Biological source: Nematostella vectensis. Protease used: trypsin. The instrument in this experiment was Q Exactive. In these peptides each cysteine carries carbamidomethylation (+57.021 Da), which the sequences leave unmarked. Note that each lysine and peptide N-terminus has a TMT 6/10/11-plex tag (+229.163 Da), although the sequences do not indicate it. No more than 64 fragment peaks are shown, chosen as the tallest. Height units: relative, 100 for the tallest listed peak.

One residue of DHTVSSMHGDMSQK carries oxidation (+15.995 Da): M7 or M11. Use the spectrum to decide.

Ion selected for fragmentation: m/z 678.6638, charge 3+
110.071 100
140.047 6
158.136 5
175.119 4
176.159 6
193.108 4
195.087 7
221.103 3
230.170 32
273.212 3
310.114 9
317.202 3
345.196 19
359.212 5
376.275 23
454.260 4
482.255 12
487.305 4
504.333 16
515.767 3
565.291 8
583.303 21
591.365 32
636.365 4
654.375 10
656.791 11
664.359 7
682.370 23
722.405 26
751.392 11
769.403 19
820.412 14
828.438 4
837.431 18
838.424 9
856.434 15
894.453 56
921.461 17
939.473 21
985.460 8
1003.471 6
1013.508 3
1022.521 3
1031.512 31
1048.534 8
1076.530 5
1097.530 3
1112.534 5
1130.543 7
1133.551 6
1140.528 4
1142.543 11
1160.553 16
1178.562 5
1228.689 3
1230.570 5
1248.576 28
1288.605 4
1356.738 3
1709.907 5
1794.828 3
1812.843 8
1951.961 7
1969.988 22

Localization to M7 is in line with y4 at 722.405, y6 at 894.453 and y7 at 1031.512; localization to M11 is not. It is on M7, making the peptide DHTVSSM[Oxidation]HGDMSQK.

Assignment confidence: very high, 99%
Peaks accounted for: 110.071 is immonium H, 195.087 is int HG, 230.170 is cleaved tag, 310.114 is int HGD, 317.202 is a1, 345.196 is b1, 376.275 is y1, 454.260 is a2, 482.255 is b2, 487.305 is y2-NH3, 504.333 is y2, 565.291 is b3-H2O, 583.303 is b3, 591.365 is y3, 654.375 is a4, 656.791 is b10 2+, 664.359 is b4-H2O, 682.370 is b4, 722.405 is y4, 751.392 is b5-H2O, 769.403 is b5, 820.412 is y5-NH3, 828.438 is a6, 837.431 is y5, 838.424 is b6-H2O, 856.434 is b6, 894.453 is y6, 939.473 is b7-CH4SO, 985.460 is b7-H2O, 1003.471 is b7, 1013.508 is y7-H2O, 1031.512 is y7, 1076.530 is b8-CH4SO, 1112.534 is a8, 1133.551 is b9-CH4SO, 1140.528 is b8, 1248.576 is b10-CH4SO, 1288.605 is y10-CH4SO